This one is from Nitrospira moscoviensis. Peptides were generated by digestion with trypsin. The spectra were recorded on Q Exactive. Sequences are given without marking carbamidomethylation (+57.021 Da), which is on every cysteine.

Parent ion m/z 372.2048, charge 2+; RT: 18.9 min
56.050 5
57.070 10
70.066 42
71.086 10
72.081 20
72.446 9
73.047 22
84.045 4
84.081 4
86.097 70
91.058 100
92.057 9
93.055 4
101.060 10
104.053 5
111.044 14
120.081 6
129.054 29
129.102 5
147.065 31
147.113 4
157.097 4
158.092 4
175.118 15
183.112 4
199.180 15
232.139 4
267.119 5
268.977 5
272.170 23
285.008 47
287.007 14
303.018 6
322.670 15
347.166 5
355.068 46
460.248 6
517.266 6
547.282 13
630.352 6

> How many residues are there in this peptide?
7 residues long.

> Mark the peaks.
y1 175.118 | y3 347.166 | y4 460.248 | y5 547.282 | y6++ 322.670 | y1-NH3 158.092 | imm(P) 70.066 | imm(V) 72.081 | imm(L/I) 86.097

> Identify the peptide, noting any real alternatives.
VPSLGDR, 98%